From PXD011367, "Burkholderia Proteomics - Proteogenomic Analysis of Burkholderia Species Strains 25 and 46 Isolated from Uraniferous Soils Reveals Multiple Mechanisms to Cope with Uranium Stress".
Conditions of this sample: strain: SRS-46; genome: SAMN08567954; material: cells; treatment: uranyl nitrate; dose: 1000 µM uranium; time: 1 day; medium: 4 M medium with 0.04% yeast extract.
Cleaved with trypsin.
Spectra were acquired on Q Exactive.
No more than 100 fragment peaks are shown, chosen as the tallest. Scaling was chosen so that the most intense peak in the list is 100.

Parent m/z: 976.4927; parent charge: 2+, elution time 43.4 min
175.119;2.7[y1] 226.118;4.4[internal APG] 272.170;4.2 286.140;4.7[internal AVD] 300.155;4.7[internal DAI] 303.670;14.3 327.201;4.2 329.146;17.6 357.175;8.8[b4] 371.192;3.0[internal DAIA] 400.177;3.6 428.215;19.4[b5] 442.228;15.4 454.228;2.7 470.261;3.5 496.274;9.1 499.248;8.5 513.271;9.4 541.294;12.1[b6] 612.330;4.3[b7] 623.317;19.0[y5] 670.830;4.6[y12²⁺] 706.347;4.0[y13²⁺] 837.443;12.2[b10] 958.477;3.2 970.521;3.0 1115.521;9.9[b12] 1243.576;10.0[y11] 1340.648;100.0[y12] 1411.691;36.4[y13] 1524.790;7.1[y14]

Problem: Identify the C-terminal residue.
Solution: R, arginine.

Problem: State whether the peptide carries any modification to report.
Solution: No, none to report.

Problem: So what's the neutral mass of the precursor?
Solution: First m/z − 1.00728, then × 2: 1950.971 Da.

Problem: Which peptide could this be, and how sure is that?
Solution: {"AAVDAIAPGAYDTLPYTSR": 0.99}

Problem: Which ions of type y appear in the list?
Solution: y1, y5, y11, y12, y13 and y14.

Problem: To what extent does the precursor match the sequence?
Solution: Referenced to the computed m/z of 976.4916, the error is +1.1 ppm.

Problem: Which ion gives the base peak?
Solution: The ion at m/z 1340.648 is y12, corresponding to the last 12 residues (PGAYDTLPYTSR), charge 1+.